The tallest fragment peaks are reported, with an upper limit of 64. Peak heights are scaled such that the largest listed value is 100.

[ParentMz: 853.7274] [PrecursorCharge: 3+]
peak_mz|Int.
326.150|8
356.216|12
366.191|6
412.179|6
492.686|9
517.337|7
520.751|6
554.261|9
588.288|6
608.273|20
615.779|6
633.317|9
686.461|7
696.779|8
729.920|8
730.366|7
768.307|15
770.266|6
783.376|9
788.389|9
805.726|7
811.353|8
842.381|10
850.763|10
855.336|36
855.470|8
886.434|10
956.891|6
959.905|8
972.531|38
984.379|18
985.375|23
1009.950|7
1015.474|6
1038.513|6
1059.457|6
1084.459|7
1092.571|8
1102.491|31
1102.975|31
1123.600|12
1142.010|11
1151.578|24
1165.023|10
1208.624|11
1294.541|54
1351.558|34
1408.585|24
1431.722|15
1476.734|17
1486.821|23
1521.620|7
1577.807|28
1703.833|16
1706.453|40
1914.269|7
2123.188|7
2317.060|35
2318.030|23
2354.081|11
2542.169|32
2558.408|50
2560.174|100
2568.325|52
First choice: IEIWVMHEIGGPNVESC[+57.0215]GEGSMK
Certainty: 99%
Calculated monoisotopic mass: 2558.1604 Da | Bonds covered: 12 of 22 | Protein: ADP-ribosyl cyclase/cyclic ADP-ribose hydrolase 2 (BST1, Q10588) | Taxon: Homo sapiens
Explained peaks: 1294.54 -> y12+, 855.34 -> y8+, 2317.06 -> y21+, 1351.56 -> y13+, 1102.49 -> y20++, 1408.59 -> y14+, 1151.58 -> b9+, 608.27 -> y6+, 984.38 -> y9+, 1476.73 -> b13+, 768.31 -> y7+, 1123.60 -> a9+, 356.22 -> b3+, 1208.62 -> b10+, 492.69 -> y9++, 633.32 -> b11++, 788.39 -> b14++, 959.91 -> y18++, 730.37 -> b13-NH3++, 1038.51 -> b8+

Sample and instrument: Source species: Homo sapiens. Proteins were digested with trypsin. The instrument was timsTOF Pro. Fragment m/z values are singly charged equivalents where a charge could be assigned, and as recorded otherwise.